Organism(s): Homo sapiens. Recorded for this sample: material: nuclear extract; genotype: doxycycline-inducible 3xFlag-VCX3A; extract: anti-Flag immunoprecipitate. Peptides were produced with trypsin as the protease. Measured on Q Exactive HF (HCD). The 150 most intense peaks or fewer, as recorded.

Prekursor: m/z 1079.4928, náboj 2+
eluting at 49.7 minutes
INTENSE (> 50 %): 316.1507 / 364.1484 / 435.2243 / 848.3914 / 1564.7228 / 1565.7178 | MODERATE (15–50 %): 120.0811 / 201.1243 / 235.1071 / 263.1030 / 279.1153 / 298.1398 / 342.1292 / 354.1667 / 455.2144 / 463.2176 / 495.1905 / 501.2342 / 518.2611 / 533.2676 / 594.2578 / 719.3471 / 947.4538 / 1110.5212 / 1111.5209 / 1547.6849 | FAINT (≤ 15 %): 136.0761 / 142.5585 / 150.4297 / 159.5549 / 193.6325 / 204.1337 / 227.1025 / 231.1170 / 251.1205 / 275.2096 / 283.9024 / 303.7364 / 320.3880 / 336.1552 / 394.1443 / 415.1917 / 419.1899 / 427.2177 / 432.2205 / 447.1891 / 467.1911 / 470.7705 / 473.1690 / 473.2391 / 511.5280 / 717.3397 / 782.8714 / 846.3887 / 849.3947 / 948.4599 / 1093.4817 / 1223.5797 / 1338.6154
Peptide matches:
1. VTDFMPEDIYVEWTNNGK, 99%
Calculated monoisotopic mass: 2156.9725 Da
Error: -0.7 ppm
Matched intensity: 81%
Order taken from the database: V1-T2, P6-E7, D8-I9, G17-K18
What each peak is: 120.0811 (Imm-F), 136.0761 (Imm-Y), 201.1243 (b2+), 204.1337 (y2+), 227.1025 (int. PE), 235.1071 (int. DF-CO), 251.1205 (int. FM-CO), 263.1030 (int. DF), 279.1153 (int. FM), 298.1398 (b3-H2O+), 316.1507 (b3+), 342.1292 (int. PED), 364.1484 (int. TDF), 394.1443 (int. DFM), 415.1917 (y4-NH3+), 432.2205 (y4+), 435.2243 (a4+), 455.2144 (int. PEDI), 463.2176 (b4+), 473.1690 (int. MPED), 495.1905 (int. TDFM), 533.2676 (y5+), 594.2578 (b5+), 719.3471 (y6+), 782.8714 (y13++), 848.3914 (y7+), 849.3947 (y7+ isotope), 947.4538 (y8+), 948.4599 (y8+ isotope), 1093.4817 (y9-NH3+), 1110.5212 (y9+), 1111.5209 (y9+ isotope), 1338.6154 (y11+), 1547.6849 (y13-NH3+), 1564.7228 (y13+), 1565.7178 (y13+ isotope)